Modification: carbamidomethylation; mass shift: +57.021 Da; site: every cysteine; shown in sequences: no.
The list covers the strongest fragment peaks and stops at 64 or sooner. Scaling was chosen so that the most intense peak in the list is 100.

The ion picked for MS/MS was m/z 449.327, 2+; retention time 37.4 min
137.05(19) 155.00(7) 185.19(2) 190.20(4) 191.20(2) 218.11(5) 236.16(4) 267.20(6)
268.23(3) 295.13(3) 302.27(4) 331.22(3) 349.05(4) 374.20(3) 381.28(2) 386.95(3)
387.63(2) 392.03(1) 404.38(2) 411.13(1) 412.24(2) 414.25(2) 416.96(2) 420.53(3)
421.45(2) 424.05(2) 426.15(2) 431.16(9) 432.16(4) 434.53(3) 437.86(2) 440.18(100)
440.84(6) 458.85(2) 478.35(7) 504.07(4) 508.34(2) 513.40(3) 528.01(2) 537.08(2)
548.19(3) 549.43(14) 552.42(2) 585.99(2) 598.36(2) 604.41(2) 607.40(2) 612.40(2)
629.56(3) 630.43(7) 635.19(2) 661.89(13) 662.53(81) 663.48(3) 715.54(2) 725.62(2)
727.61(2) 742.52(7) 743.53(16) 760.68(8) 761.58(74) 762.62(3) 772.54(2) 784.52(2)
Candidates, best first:
#1 K[Label:13C(6)15N(2)]VIAPLIK[Label:13C(6)15N(2)]: very high
PTMs: a heavy SILAC label on K1 and a heavy SILAC label on K8; Molecular formula: C31[13C]12H80N6[15N]4O9; Monoisotopic mass: 896.6394 Da; Share of listed intensity explained: 70%; Bond coverage: 6 of 7; Protein's organism: Staphylococcus aureus; Stretches of unproven order: P5-L6
Identified fragments:
137.05(19)(y1-H2O) 155.00(7)(y1) 185.19(2)(?) 190.20(4)(?) 191.20(2)(?) 218.11(5)(b2-H2O) 236.16(4)(b2) 267.20(6)(?)
268.23(3)(y2) 295.13(3)(?) 302.27(4)(?) 331.22(3)(b3-H2O) 349.05(4)(?) 374.20(3)(?) 381.28(2)(?) 386.95(3)(?)
387.63(2)(?) 392.03(1)(?) 404.38(2)(?) 411.13(1)(?) 412.24(2)(?) 414.25(2)(?) 416.96(2)(?) 420.53(3)(?)
421.45(2)(?) 424.05(2)(?) 426.15(2)(?) 431.16(9)(?) 432.16(4)(?) 434.53(3)(?) 437.86(2)(?) 440.18(100)(precursor-H2O^2)
440.84(6)(?) 458.85(2)(?) 478.35(7)(y4) 504.07(4)(?) 508.34(2)(?) 513.40(3)(?) 528.01(2)(?) 537.08(2)(?)
548.19(3)(?) 549.43(14)(y5) 552.42(2)(?) 585.99(2)(?) 598.36(2)(?) 604.41(2)(?) 607.40(2)(?) 612.40(2)(?)
629.56(3)(?) 630.43(7)(b6) 635.19(2)(?) 661.89(13)(?) 662.53(81)(y6) 663.48(3)(y6 13C) 715.54(2)(?) 725.62(2)(?)
727.61(2)(?) 742.52(7)(?) 743.53(16)(b7) 760.68(8)(?) 761.58(74)(y7) 762.62(3)(y7 13C) 772.54(2)(?) 784.52(2)(?)

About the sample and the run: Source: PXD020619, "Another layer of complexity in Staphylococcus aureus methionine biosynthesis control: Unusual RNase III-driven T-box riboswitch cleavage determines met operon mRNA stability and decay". The sample is from Staphylococcus aureus subsp. aureus str. Newman. enzyme=trypsin. The fragmentation method was CID. MS2 resolution: low (0.5 m/z tolerance).